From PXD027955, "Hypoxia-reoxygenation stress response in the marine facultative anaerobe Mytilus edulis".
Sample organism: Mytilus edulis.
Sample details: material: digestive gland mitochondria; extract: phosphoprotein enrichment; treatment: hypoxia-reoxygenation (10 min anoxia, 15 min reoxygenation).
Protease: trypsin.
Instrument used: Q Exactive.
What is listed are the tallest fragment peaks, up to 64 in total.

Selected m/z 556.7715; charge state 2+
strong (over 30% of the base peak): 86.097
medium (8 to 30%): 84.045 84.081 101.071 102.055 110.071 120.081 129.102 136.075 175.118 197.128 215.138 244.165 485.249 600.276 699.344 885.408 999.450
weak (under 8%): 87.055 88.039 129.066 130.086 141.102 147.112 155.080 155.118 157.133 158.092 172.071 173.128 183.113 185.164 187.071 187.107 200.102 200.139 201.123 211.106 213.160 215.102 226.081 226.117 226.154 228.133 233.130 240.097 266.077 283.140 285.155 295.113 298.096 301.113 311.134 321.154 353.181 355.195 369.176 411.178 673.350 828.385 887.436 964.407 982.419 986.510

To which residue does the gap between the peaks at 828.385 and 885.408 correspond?
Gap of 57.023 observed, consistent with residue mass 57.021 for glycine (G).

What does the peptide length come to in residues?
Length: 9 residues.

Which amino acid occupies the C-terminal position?
R, that is, arginine.

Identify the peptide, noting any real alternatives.
INGEVDFYR
Conf.: 99%

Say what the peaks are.
175.12,y(1)
485.25,y(3)
600.28,y(4)
699.34,y(5)
828.39,y(6)
885.41,y(7)
999.45,y(8)
228.13,b(2)
285.16,b(3)
158.09,y(1)-NH3
321.15,y(2)-NH3
982.42,y(8)-NH3
211.11,b(2)-NH3
200.14,a(2)
172.07,internal NG
187.07,internal GE
187.11,internal VD-CO
215.10,internal VD
301.11,internal NGE
84.05,imm. E-H2O
86.10,imm. L/I
87.06,imm. N
88.04,imm. D
102.06,imm. E
120.08,imm. F
136.08,imm. Y

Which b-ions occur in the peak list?
b2 and b3.

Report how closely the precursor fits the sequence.
Error in ppm: -1.2 (calculated m/z 556.7722).

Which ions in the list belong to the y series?
y1, y3, y4, y5, y6, y7 and y8.

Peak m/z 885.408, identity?
Assignment for m/z 885.408: y(7), i.e. the last 7 residues (GEVDFYR), charge 1+.